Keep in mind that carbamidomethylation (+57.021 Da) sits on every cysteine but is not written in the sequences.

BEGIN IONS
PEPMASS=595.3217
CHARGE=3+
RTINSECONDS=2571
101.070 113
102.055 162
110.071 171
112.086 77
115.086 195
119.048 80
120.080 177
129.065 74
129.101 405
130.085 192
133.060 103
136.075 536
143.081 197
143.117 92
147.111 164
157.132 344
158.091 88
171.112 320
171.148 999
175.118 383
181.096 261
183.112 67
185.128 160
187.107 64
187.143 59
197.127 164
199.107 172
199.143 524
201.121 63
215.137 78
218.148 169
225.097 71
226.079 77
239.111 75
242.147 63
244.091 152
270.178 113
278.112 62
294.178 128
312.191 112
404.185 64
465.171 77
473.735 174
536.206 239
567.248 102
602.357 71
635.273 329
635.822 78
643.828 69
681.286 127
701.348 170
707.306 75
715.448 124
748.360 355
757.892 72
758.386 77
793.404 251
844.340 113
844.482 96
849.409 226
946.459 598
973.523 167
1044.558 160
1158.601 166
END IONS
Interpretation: VVALDQNAEEIREVAK [near certain, 99%]
Formula: C76H130N22O27
Calculated mass: 1782.9476 Da
Measured neutral mass: 1782.943 Da
Residues whose order the peaks leave open: E10-I11, R12-V14
Peaks accounted for: 101.07 imm. Q, 102.06 imm. E, 112.09 imm. R-NH3, 129.10 y1-H2O, 130.09 y1-NH3, 147.11 y1, 171.15 a2, 199.14 b2, 201.12 y2-NH3, 218.15 y2, 270.18 b3, 602.36 y5, 643.83 y11++, 701.35 y12++, 757.89 y13++, 758.39 y13++ iso1, 793.40 y14++, 844.48 y7, 973.52 y8, 1044.56 y9, 1158.60 y10

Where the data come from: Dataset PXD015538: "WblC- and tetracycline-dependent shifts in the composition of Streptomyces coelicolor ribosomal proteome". Sample origin: Streptomyces coelicolor A3(2). The sample: strain: A3(2); material: 70S ribosome fraction; genotype: wblC deletion mutant; treatment: tetracycline; dose: 0.25 µg/ml; time: 2 h. Digestion of the proteins employed trypsin. Peptides were fragmented with HCD and the spectra were recorded on Q Exactive.